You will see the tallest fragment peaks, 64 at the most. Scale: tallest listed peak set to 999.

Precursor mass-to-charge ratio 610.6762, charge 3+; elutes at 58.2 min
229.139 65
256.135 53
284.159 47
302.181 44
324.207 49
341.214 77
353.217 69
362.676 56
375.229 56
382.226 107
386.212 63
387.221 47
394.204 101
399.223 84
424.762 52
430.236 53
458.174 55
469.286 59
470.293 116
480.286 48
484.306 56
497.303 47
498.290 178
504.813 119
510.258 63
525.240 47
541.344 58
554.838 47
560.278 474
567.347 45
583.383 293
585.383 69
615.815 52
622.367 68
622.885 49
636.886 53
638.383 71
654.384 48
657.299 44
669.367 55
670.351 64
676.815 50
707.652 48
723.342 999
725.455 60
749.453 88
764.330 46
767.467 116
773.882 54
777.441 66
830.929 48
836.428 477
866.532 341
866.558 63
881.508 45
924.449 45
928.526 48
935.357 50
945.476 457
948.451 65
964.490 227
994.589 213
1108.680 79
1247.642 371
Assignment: IKELVPSVQLYSSNPR - high
Molecular formula: C82H136N22O25
Precursor mass error: +1.1 ppm
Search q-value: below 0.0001
Neutral mass: 1829.007 Da
Peaks accounted for: 284.16 (int. VPS) | 353.22 (b3-H2O) | 375.23 (b7-H2O++) | 386.21 (y3) | 424.76 (b8-H2O++) | 470.29 (int. KELV) | 484.31 (b4) | 560.28 (y5) | 583.38 (b5) | 615.82 (y11-NH3++) | 723.34 (y6) | 749.45 (b7-H2O) | 767.47 (b7) | 836.43 (y7) | 866.53 (b8) | 964.49 (y8) | 994.59 (b9) | 1247.64 (y11)

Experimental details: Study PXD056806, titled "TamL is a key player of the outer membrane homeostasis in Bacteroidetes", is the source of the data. Sample from Flavobacterium johnsoniae. Sample details: medium: CYE medium. The protease here was trypsin. Recorded on timsTOF Pro.